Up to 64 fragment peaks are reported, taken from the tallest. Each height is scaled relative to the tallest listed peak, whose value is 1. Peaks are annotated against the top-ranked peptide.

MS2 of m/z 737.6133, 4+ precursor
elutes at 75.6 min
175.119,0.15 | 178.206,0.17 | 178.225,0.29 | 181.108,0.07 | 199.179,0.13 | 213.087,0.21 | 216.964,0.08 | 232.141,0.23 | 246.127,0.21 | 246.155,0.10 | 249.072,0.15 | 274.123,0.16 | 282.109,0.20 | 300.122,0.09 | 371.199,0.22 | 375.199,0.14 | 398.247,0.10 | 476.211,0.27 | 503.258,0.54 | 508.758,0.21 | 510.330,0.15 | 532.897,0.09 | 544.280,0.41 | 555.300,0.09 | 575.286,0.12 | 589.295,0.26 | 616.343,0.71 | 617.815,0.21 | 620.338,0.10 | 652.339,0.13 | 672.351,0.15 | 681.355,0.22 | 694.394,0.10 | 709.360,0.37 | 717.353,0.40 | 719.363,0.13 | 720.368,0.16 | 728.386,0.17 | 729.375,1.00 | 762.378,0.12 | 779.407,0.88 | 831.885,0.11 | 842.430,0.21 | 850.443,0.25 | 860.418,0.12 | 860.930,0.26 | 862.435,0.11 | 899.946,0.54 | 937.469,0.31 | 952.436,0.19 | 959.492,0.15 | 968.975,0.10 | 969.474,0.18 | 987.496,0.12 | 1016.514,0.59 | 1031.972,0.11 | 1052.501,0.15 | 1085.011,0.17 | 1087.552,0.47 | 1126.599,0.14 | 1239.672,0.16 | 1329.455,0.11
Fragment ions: {"y1 +R": 175.119, "y2 +A": 246.155, "y3 +E": 375.199, "y4 +Q": 503.258, "y5 +L": 616.343, "y6 +Y": 779.407, "y7 +A": 850.443, "y8 +S": 937.469, "y9 +D": 1052.501, "y10++ +P": 575.286, "b3 +RLQ": 398.247, "b8": 1126.599, "b9 +L": 1239.672, "b9++": 620.338, "b11++ +SE": 728.386, "b13++ +LD": 842.430, "b14++ +D": 899.946, "b18++": 1085.011, "y6-NH3": 762.378, "b11-H2O++": 719.363}
Rank 1: RLQEK[GG]ELDLSELDDPDSAYLQEAR, probability 99%
Elemental formula: C124H199N35O48; Calculated mass: 2946.4207 Da; Precursor error: +1.2 ppm; Intensity explained: 36%; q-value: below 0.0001; Precursor neutral mass: 2946.424 Da; Residues whose order the peaks leave open: R1-Q3, E4-D8, S10-E11, L12-D13

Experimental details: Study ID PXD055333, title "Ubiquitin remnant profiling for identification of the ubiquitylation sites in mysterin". Material from Homo sapiens was analysed. The sample: strain: HEK293T; material: cells; genotype: mysterin wild type overexpression; extract: K-ε-GG ubiquitin remnant peptide enrichment. The enzyme used for digestion was trypsin. The mass spectrometer used was Orbitrap Fusion Lumos, with HCD as the fragmentation method.